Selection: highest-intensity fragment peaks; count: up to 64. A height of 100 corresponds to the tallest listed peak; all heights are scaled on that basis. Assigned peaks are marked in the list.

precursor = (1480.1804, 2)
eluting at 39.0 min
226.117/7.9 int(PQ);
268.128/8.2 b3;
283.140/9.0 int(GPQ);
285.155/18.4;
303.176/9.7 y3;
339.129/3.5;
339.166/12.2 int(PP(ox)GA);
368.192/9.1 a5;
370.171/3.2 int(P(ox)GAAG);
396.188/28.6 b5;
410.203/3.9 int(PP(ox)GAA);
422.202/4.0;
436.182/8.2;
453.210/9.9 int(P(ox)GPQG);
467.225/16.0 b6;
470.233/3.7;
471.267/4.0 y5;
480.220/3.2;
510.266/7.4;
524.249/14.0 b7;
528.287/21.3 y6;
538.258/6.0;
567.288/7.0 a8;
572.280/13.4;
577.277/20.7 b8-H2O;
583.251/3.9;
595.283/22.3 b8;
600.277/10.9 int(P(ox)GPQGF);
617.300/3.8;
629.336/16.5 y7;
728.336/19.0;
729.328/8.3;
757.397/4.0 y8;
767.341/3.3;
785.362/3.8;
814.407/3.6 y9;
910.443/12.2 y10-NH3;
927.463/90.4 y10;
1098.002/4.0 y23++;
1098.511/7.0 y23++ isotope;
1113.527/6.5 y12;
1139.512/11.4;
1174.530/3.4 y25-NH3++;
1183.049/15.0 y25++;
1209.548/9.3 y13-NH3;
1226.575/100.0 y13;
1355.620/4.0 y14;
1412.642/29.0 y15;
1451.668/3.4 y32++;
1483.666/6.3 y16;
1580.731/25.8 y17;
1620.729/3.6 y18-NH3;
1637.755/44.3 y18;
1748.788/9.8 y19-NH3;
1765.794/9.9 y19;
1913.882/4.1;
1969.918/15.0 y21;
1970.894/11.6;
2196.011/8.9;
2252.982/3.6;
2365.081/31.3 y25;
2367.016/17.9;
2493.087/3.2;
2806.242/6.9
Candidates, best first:
1. GPP(ox)GAAGAP(ox)GPQGFQGPAGEP(ox)GEP(ox)GQTGPAGAR [0.70]
2. anything else [0.30]
Neutral mass: 2958.346 Da

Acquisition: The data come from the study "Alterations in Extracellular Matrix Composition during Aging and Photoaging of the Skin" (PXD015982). Taxonomy: Homo sapiens. The study examines how intrinsic aging and photoaging change the proteomic composition of the human dermal extracellular matrix. Skin from six donors in two groups (likely young and aged) was sampled at the hip, the inner arm (sun-protected) and the forearm (sun-exposed). Each sample was split into sequential cellular, soluble ECM and insoluble ECM fractions, which were analysed separately. Sample conditions: material: skin, inner arm (sun-protected); extract: insoluble ECM fraction (CNBr digest). The proteins underwent trypsin digestion. Tandem mass spectra were obtained on LTQ Orbitrap Velos by means of HCD fragmentation.